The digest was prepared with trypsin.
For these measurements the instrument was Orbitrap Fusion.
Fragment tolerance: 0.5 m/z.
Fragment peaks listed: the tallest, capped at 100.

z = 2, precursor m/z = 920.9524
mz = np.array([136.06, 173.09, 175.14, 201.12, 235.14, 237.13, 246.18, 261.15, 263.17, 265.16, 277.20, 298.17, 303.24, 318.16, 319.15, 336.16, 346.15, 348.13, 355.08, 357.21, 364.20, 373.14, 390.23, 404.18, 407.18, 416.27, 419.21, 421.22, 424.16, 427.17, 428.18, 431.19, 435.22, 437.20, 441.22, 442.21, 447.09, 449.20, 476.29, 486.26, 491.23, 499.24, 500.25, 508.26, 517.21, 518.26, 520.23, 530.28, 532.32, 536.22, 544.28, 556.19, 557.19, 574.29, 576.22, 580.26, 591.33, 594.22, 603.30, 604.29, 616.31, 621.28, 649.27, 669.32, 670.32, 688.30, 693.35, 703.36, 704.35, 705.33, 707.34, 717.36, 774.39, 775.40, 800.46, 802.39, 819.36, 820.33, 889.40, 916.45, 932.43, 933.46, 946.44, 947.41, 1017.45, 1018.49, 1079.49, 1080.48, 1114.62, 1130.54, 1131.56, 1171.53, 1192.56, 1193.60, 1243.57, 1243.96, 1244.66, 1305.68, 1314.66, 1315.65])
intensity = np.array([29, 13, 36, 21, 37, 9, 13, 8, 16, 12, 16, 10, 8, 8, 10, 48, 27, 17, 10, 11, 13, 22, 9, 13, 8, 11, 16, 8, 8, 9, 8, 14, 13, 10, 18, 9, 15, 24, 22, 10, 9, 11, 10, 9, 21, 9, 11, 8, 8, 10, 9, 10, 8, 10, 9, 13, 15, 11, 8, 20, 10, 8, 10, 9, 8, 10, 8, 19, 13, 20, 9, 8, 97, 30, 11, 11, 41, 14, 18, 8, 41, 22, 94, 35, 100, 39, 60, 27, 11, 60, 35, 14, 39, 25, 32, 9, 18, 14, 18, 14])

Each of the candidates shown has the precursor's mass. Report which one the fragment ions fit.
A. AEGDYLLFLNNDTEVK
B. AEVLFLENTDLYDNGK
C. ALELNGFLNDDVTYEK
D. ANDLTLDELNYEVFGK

Option A: AEGDYLLFLNNDTEVK.

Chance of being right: 99%
Fragment assignments: Imm-Y at 136.06, a(2) at 173.09, b(2) at 201.12, y(2) at 246.18, b(4)-18 at 355.08, y(3)-18 at 357.21, b(4) at 373.14, y(4) at 476.29, a(5) at 508.26, b(5) at 536.22, y(5)-17 at 574.29, y(5) at 591.33, a(6) at 621.28, b(6) at 649.27, y(6)-17 at 688.30, y(6) at 705.33, y(7) at 819.36, y(7) isotope at 820.33, y(8) at 932.43, y(8) isotope at 933.46, y(9) at 1079.49, y(9) isotope at 1080.48, y(10) at 1192.56, y(10) isotope at 1193.60, y(11) at 1305.68